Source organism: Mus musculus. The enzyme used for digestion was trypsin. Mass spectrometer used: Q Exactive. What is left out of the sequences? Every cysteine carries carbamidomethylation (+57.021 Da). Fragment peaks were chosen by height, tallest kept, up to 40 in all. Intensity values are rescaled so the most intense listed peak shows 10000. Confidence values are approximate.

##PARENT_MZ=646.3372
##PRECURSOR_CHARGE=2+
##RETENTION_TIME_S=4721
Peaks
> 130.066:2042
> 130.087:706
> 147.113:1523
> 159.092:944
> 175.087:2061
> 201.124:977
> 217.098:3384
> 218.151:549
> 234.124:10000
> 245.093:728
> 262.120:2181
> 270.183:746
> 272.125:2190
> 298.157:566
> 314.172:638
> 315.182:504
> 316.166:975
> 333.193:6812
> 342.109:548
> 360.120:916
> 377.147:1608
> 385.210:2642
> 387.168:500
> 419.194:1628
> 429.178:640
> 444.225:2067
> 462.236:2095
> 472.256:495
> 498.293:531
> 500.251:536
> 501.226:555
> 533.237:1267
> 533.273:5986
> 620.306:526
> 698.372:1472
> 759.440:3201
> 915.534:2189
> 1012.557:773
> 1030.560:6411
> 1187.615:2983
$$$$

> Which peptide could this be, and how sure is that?
NFDK[Formyl]ILAEWK (prob. 0.90)

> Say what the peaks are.
234.124 → a2
333.193 → y2
1030.560 → y8
533.273 → y4
759.440 → y6
385.210 → int. DK[Formyl]I
272.125 → int. DK[Formyl]
915.534 → y7
262.120 → b2
462.236 → y3
444.225 → y3-H2O
419.194 → int. FDK[Formyl]
377.147 → b3
147.113 → y1
533.237 → b4
316.166 → y2-NH3
159.092 → immonium W
360.120 → b3-NH3
1012.557 → y8-H2O
270.183 → int. K[Formyl]I
245.093 → b2-NH3
130.087 → y1-NH3
314.172 → int. LAE
500.251 → int. LAEW
498.293 → int. DK[Formyl]IL
315.182 → y2-H2O
387.168 → int. AEW

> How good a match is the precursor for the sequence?
The error is -0.8 ppm relative to the theoretical m/z of 646.3377.

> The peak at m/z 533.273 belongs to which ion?
You are looking at y4 at m/z 533.273, which corresponds to the last 4 residues (AEWK), charge 1+.